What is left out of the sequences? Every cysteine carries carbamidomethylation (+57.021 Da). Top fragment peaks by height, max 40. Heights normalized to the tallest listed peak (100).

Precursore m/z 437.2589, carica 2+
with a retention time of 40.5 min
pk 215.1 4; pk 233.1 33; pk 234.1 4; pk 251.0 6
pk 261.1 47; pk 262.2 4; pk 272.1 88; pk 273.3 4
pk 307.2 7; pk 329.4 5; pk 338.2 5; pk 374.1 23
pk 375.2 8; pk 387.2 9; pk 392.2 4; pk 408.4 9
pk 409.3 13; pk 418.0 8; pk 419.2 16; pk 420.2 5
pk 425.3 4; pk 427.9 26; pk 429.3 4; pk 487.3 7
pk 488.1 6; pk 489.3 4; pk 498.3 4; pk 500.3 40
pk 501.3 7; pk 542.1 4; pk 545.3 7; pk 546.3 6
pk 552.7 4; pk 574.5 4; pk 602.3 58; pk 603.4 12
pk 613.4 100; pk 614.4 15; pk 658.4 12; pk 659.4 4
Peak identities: 613.4 -> y5, 272.1 -> y2, 602.3 -> b5, 261.1 -> b2, 500.3 -> y4, 233.1 -> a2, 374.1 -> b3, 614.4 -> y5 iso1, 603.4 -> b5 iso1, 387.2 -> y3, 375.2 -> b3 iso1, 307.2 -> y5^2+, 501.3 -> y4 iso1, 487.3 -> b4
Rank 1: LFIIDPR - 95%
Elemental formula: C42H68N10O10
Theoretical neutral mass: 872.5120 Da
Precursor mass error: -10.0 ppm
Share of listed intensity explained: 72%
Source protein: Small ribosomal subunit protein uS2 (rpsB, P21464)
Position in protein: 161-167
Residues the ladder does not order: L1-F2, P6-R7

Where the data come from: organism=Bacillus subtilis subsp. subtilis str. 168. Sample conditions: strain: 168 trp+; material: cells (intracellular proteins); extract: Arg-C digest; method: LTQ Orbitrap Elite, CID. The spectra were recorded with CID fragmentation. Fragment tolerance: 0.5 m/z.